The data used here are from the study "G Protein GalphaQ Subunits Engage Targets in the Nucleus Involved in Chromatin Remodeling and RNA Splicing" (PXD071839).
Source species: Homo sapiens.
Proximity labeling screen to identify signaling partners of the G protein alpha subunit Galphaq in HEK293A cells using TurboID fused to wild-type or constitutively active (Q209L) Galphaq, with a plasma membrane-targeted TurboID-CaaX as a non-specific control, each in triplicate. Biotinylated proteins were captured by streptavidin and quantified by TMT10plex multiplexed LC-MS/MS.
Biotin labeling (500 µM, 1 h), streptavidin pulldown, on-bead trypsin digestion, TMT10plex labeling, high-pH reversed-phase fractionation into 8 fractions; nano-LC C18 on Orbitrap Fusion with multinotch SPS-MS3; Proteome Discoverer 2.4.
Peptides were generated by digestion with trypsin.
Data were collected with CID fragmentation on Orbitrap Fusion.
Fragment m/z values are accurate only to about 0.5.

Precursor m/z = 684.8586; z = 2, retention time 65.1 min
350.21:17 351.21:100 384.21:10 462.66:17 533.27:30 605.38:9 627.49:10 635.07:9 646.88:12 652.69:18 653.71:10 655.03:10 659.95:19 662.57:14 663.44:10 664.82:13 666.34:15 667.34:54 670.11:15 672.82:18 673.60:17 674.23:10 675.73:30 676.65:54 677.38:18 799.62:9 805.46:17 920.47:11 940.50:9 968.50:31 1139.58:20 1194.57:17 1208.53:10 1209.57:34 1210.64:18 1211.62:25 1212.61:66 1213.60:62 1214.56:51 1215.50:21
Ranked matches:
#1 (tmtpro)-GSPTSAYPER 99%
Chemical formula: C53[13C]7H94N14[15N]2O20 | Theoretical neutral mass: 1367.7006 Da | Protein match: Protein FAM83H (FAM83H, Q6ZRV2) | Species: Homo sapiens | Neutral mass: 1367.703 Da | Order not fixed by the main ion series: G1-S2, P3-A6, P8-E9
Peak identities: 384.21 [y3-NH3], 675.73 [prec-H2O++], 676.65 [prec-NH3++], 805.46 [b6], 920.47 [y8], 968.50 [b7], 1194.57 [b9]